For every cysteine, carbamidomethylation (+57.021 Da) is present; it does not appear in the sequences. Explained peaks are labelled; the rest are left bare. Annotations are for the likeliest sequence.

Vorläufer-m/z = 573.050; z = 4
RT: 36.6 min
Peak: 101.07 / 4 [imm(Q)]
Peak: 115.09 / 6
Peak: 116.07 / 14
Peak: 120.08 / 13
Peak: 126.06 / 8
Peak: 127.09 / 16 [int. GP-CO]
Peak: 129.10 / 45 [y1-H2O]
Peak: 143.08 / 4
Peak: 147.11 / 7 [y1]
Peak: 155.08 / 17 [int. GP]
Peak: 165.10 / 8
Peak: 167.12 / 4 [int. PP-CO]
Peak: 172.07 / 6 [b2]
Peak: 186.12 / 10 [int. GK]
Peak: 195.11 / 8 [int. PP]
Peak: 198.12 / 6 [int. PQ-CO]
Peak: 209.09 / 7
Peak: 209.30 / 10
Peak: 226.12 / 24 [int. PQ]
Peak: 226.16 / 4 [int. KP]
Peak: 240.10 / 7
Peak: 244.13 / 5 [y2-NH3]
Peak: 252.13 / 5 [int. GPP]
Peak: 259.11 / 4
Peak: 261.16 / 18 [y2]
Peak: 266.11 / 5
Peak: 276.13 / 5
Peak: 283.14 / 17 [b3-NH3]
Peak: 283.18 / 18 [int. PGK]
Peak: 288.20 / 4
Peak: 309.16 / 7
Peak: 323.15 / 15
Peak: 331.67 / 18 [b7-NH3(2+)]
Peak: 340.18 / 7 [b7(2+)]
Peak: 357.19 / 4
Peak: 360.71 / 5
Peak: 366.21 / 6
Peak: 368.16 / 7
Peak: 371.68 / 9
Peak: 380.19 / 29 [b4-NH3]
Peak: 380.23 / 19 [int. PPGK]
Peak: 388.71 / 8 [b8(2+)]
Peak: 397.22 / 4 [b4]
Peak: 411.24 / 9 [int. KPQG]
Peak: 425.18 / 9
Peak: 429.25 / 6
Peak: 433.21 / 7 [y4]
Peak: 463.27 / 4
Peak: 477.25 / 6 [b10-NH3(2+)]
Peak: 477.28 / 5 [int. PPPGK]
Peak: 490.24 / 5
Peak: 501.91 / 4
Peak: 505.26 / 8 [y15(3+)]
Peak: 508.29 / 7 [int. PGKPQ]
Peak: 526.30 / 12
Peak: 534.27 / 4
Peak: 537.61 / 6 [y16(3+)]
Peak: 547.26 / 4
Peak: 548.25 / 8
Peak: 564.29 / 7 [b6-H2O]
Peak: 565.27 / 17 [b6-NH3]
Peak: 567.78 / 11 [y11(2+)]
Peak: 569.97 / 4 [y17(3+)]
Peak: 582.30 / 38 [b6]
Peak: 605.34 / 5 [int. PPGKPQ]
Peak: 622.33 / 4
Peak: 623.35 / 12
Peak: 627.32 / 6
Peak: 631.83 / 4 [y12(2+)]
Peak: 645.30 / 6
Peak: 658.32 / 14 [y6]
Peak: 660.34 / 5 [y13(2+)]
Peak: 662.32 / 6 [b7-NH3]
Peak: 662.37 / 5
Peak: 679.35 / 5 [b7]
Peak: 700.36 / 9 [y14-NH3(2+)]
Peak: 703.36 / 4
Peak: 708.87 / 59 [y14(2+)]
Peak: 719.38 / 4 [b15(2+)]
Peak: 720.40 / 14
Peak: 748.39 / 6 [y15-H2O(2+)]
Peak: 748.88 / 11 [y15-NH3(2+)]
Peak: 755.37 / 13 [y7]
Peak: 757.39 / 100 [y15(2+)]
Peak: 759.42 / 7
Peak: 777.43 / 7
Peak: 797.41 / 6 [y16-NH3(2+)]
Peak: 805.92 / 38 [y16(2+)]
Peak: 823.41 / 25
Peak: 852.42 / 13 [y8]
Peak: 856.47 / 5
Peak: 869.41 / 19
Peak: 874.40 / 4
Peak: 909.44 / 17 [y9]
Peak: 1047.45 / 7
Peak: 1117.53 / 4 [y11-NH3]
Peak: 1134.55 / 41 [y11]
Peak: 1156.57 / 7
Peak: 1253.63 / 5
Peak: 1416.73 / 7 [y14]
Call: GNKPQGPPPPGKPQGPPPQGDNK (prob. 0.99)
Mods: none
Calculated mass: 2288.1662 Da
Bonds covered: 16 of 22
Observed mass: 2288.171 Da

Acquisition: The sample was taken from Homo sapiens. Recorded for this sample: material: stimulated saliva; extract: LysC and trypsin digest; method: nano-LC C18 reversed phase, Q Exactive HF, top12 DDA HCD. Acquired with HCD fragmentation.